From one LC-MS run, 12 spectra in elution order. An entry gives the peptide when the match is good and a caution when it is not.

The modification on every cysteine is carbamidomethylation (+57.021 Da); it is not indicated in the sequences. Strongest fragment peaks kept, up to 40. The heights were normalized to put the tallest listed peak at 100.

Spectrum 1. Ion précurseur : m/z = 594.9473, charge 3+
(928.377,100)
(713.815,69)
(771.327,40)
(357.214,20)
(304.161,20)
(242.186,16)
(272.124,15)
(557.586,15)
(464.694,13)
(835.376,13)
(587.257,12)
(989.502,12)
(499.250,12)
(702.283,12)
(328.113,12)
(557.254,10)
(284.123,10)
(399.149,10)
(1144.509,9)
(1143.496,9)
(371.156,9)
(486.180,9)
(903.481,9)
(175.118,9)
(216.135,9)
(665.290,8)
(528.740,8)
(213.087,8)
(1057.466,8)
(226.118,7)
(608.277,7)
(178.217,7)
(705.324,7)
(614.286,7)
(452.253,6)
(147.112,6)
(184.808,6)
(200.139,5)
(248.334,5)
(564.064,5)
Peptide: IKDPDASKPEDWD(-h2o)ER
Assignment confidence: 85%
Lower-ranked matches: something else, 15%
Marked peaks: 175.118: y(1) | 304.161: y(2) | 587.257: y(4) | 702.283: y(5) | 928.377: y(7) | 464.694: y(7)^2 | 528.740: y(8)^2 | 1143.496: y(9) | 665.290: y(11)^2 | 713.815: y(12)^2 | 771.327: y(13)^2 | 835.376: y(14)^2 | 557.254: y(14)^3 | 242.186: b(2) | 357.214: b(3) | 213.087: internal-DP | 216.135: internal-SK | 284.123: internal-PDA | 328.113: internal-DPD | 371.156: internal-PDAS | 399.149: internal-DPDA | 499.250: internal-PDASK | 557.586: y(14)^3 iso1 | 1144.509: y(9) iso1

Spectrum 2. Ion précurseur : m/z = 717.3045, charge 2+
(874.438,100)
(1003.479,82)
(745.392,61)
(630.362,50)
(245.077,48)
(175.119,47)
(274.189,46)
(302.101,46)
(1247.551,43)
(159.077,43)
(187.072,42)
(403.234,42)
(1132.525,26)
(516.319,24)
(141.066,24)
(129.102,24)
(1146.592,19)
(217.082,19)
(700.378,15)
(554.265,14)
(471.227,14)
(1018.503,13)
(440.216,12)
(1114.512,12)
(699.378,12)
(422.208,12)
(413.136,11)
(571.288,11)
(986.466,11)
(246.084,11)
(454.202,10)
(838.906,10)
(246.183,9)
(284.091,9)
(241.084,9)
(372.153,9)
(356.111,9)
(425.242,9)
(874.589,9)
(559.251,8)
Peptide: GEDEEEN(deam)NLEVR
Assignment confidence: 95%
Lower-ranked matches: none
Marked peaks: 175.119: y(1) | 274.189: y(2) | 403.234: y(3) | 516.319: y(4) | 630.362: y(5) | 745.392: y(6) | 874.438: y(7) | 1003.479: y(8) | 1132.525: y(9) | 1247.551: y(10) | 187.072: b(2) | 302.101: b(3) | 1114.512: y(9)-H2O | 284.091: b(3)-H2O | 413.136: b(4)-H2O | 159.077: a(2) | 217.082: internal-ED-CO | 245.077: internal-ED

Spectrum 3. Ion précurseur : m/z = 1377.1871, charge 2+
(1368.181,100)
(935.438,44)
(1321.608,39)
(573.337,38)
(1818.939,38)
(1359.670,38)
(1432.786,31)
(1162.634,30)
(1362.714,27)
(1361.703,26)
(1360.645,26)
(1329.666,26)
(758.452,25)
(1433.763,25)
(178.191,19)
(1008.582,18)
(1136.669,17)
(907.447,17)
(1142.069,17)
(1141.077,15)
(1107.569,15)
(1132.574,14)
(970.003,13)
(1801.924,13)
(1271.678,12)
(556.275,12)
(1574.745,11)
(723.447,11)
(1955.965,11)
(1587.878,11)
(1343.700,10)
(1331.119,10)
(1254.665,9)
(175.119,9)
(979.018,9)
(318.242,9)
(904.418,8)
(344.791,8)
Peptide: GVAMNPVEHP(ox)FGGGNHQHIGKPSTIR
Assignment confidence: 25%
Lower-ranked matches: GVAMNPVEHPFGGGNH(ox)QHIGKPSTIR, 10%; something else, 65%
Marked peaks for the leading candidate: 175.119: y(1) | 573.337: y(5) | 758.452: y(7) | 1008.582: y(9) | 1136.669: y(10) | 1818.939: y(17) | 1955.965: y(18) | 1141.077: y(21)^2 | 935.438: b(9) | 1801.924: y(17)-NH3 | 970.003: y(18)-NH3^2 | 1132.574: y(21)-NH3^2 | 907.447: a(9) | 1368.181: prec-H2O^2

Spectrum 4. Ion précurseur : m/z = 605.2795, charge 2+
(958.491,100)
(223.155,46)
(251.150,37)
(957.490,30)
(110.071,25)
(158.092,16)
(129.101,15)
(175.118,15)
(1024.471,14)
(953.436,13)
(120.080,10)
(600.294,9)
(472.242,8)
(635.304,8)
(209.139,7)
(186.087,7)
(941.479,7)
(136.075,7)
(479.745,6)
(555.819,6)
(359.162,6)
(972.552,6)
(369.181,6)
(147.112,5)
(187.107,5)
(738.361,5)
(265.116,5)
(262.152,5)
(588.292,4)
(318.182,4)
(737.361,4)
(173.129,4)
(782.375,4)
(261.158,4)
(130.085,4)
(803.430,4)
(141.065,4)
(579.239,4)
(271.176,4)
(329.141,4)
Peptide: NAAGNFYIN(-nh3)DK
Assignment confidence: 70%
Lower-ranked matches: something else, 30%
Marked peaks: 147.112: y(1) | 359.162: y(3) | 472.242: y(4) | 635.304: y(5) | 782.375: y(6) | 953.436: y(8) | 1024.471: y(9) | 186.087: b(2) | 129.101: y(1)-H2O | 130.085: y(1)-NH3 | 158.092: a(2) | 120.080: imm F | 136.075: imm Y

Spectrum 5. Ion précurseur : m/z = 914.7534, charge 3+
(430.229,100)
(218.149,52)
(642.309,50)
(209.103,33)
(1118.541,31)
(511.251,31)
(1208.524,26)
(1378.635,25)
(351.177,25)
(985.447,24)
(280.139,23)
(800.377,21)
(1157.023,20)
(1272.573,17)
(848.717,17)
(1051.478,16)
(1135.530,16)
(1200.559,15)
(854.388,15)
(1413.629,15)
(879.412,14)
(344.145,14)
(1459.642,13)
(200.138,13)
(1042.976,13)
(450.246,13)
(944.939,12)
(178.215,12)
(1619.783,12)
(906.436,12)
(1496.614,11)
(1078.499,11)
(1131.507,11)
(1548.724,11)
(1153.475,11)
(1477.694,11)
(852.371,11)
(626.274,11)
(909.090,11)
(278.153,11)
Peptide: IDDPTD(-h2o)SKPEDWDKPEHIPDPDAK
Assignment confidence: 20%
Lower-ranked matches: IDDPT(-h2o)DSKPEDWDKPEHIPDPDAK, 10%; IDDPTDS(-h2o)KPEDWDKPEHIPDPDAK, 5%; something else, 65%
Marked peaks for the leading candidate: 218.149: y(2) | 430.229: y(4) | 642.309: y(6) | 511.251: y(9)^2 | 1118.541: y(10) | 944.939: y(16)^2 | 800.377: y(21)^3 | 344.145: b(3) | 854.388: b(8) | 1496.614: b(13) | 1157.023: b(20)^2 | 200.138: y(2)-H2O

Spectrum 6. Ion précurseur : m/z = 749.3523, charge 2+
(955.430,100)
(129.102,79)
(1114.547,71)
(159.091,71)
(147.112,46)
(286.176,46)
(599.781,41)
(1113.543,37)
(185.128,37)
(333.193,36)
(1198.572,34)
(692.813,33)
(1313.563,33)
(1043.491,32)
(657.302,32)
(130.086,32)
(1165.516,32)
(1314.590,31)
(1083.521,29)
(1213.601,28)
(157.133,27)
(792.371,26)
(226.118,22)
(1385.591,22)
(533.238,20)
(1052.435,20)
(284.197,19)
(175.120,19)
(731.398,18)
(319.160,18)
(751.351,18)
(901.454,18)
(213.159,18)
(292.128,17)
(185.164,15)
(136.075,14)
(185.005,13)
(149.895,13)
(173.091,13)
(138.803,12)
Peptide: IADDKYND(-h2o)TFWK
Assignment confidence: 60%
Lower-ranked matches: IADDKYNDT(-h2o)FWK, 25%; something else, 15%
Marked peaks for the leading candidate: 147.112: y(1) | 333.193: y(2) | 792.371: y(6) | 955.430: y(7) | 1083.521: y(8) | 1198.572: y(9) | 599.781: y(9)^2 | 1313.563: y(10) | 657.302: y(10)^2 | 692.813: y(11)^2 | 185.128: b(2) | 1165.516: b(10) | 129.102: y(1)-H2O | 130.086: y(1)-NH3 | 157.133: a(2) | 136.075: imm Y | 159.091: imm W

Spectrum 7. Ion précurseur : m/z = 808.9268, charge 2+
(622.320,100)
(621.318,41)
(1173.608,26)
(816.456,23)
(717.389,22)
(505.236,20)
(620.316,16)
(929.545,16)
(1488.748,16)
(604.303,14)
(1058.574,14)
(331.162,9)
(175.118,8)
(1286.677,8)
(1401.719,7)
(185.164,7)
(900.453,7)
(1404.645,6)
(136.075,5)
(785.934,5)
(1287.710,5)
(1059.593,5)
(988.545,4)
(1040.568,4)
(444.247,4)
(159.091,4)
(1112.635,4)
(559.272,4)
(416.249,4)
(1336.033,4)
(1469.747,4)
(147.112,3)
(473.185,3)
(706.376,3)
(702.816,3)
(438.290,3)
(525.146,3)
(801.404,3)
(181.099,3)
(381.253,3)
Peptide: KSDIDEIVLVGGS(fo)TR
Assignment confidence: 60%
Lower-ranked matches: KSDIDEIVLVGGST(fo)R, 25%; something else, 15%
Marked peaks for the leading candidate: 175.118: y(1) | 505.236: y(5) | 604.303: y(6) | 717.389: y(7) | 816.456: y(8) | 929.545: y(9) | 1058.574: y(10) | 1173.608: y(11) | 1286.677: y(12) | 1401.719: y(13) | 1488.748: y(14) | 331.162: b(3) | 444.247: b(4) | 559.272: b(5) | 801.404: b(7) | 900.453: b(8) | 1112.635: b(10) | 1040.568: y(10)-H2O | 416.249: a(4) | 473.185: internal-DIDE

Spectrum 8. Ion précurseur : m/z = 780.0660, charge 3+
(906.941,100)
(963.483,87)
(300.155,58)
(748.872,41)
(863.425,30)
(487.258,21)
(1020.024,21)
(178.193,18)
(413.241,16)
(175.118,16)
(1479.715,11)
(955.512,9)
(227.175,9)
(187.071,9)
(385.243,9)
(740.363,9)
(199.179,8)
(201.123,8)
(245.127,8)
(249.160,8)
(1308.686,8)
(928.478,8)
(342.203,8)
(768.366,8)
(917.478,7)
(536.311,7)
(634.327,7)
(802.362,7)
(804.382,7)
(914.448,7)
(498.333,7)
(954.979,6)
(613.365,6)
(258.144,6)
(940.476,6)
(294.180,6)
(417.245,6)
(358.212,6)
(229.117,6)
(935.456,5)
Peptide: ADLLLSTQPGREEGS(fo)PLELER
Assignment confidence: 35%
Lower-ranked matches: something else, 65%
Marked peaks: 175.118: y(1) | 417.245: y(3) | 928.478: y(8) | 748.872: y(13)^2 | 863.425: y(15)^2 | 906.941: y(16)^2 | 963.483: y(17)^2 | 1020.024: y(18)^2 | 187.071: b(2) | 300.155: b(3) | 413.241: b(4) | 1479.715: y(13)-NH3 | 740.363: y(13)-NH3^2 | 804.382: y(14)-NH3^2 | 954.979: y(17)-NH3^2 | 385.243: a(4) | 199.179: internal-LL-CO | 201.123: internal-LS | 227.175: internal-LL | 229.117: internal-DL | 342.203: internal-DLL

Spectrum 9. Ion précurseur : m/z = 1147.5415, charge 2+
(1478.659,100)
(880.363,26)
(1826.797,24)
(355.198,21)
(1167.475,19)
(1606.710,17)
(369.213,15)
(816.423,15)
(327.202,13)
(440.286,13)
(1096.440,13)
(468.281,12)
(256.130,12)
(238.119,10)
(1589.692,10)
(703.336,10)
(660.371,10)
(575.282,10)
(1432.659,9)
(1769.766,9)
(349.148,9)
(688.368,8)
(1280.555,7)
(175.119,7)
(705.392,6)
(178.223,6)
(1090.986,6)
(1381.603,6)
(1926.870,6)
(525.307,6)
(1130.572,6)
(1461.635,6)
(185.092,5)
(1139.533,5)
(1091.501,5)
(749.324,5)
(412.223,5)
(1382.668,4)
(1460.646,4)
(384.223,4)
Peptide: IPSAVGYQPTLATDMGT(fo)MQER
Assignment confidence: 80%
Lower-ranked matches: something else, 20%
Marked peaks: 175.119: y(1) | 749.324: y(6) | 880.363: y(7) | 1096.440: y(9) | 1167.475: y(10) | 1280.555: y(11) | 1381.603: y(12) | 1478.659: y(13) | 1606.710: y(14) | 1769.766: y(15) | 1826.797: y(16) | 369.213: b(4) | 468.281: b(5) | 525.307: b(6) | 688.368: b(7) | 816.423: b(8) | 1460.646: y(13)-H2O | 1461.635: y(13)-NH3 | 1589.692: y(14)-NH3 | 440.286: a(5) | 660.371: a(7) | 185.092: internal-PS | 238.119: internal-PSA-H2O | 256.130: internal-PSA | 349.148: internal-GYQ | 355.198: internal-PSAV | 575.282: internal-PSAVGY

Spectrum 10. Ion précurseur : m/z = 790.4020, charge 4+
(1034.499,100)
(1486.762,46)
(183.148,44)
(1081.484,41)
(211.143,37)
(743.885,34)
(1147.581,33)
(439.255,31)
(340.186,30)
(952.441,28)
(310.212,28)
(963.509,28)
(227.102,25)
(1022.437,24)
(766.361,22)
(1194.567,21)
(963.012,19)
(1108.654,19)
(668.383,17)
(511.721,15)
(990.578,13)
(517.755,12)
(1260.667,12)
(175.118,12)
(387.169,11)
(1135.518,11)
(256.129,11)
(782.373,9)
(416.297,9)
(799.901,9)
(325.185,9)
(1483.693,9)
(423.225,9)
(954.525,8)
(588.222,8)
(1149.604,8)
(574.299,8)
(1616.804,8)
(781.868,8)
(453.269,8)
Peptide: YASICQQNGIVPIVEPEILPD(-h2o)GDHDLKR
Assignment confidence: 20%
Lower-ranked matches: YASICQQNGIVPIVEPEILPDGD(-h2o)HDLKR, 20%; something else, 60%
Marked peaks for the leading candidate: 175.118: y(1) | 416.297: y(3) | 668.383: y(5) | 1034.499: y(9) | 517.755: y(9)^2 | 1147.581: y(10) | 574.299: y(10)^2 | 1260.667: y(11) | 1486.762: y(13) | 743.885: y(13)^2 | 963.012: y(17)^2 | 1022.437: b(9) | 1135.518: b(10) | 183.148: internal-PI-CO | 211.143: internal-PI | 227.102: internal-EP | 310.212: internal-IVP | 340.186: internal-PEI | 439.255: internal-PIVE | 453.269: internal-PEIL | 963.509: y(17)^2 iso1

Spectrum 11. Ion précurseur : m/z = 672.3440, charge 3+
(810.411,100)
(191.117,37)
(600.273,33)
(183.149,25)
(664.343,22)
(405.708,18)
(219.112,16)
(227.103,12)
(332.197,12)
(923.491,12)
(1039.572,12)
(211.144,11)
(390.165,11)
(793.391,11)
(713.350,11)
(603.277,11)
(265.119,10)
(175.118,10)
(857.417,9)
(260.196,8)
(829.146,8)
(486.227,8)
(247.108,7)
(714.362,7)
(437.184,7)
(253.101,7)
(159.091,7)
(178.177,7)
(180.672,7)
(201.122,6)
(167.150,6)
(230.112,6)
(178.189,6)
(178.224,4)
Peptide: AFLASPEYVNLPINGNGKQ(-nh3)
Assignment confidence: 25%
Lower-ranked matches: AFLASPEYVNLPINGN(-nh3)GKQ, 10%; something else, 65%
Marked peaks for the leading candidate: 486.227: y(5) | 600.273: y(6) | 713.350: y(7) | 810.411: y(8) | 405.708: y(8)^2 | 923.491: y(9) | 219.112: b(2) | 332.197: b(3) | 793.391: y(8)-NH3 | 191.117: a(2) | 183.149: internal-LP-CO | 211.144: internal-LP | 227.103: internal-PE | 390.165: internal-PEY | 603.277: internal-PEYVN

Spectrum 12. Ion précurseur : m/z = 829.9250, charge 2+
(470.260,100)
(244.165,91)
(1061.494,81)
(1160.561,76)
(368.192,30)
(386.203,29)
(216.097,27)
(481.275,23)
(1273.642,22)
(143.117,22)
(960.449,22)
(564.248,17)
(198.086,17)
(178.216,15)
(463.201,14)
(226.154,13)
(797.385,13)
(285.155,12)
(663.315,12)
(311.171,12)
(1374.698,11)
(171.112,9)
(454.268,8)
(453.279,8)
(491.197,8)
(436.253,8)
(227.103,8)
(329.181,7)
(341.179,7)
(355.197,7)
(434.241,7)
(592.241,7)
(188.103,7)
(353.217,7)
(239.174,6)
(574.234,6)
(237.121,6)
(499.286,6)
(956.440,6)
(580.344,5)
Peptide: GINTLVTYD(-h2o)MVPEPK
Assignment confidence: 90%
Lower-ranked matches: none
Marked peaks: 244.165: y(2) | 470.260: y(4) | 797.385: y(7) | 960.449: y(8) | 1061.494: y(9) | 1160.561: y(10) | 1273.642: y(11) | 1374.698: y(12) | 171.112: b(2) | 285.155: b(3) | 386.203: b(4) | 499.286: b(5) | 226.154: y(2)-H2O | 355.197: y(3)-H2O | 368.192: b(4)-H2O | 481.275: b(5)-H2O | 580.344: b(6)-H2O | 143.117: a(2) | 188.103: internal-NT-CO | 198.086: internal-NT-H2O | 216.097: internal-NT | 227.103: internal-PE | 311.171: internal-INT-H2O | 329.181: internal-INT | 491.197: internal-YD(-h2o)MV

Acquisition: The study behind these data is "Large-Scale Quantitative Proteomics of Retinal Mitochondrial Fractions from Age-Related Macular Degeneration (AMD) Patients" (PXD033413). Sample from Homo sapiens. Conditions of this sample: material: retinal pigment epithelium, organelle-enriched fraction; clinical group: no AMD (Minnesota Grading System stage 1). Digested with trypsin. Data were collected on Orbitrap Fusion Lumos.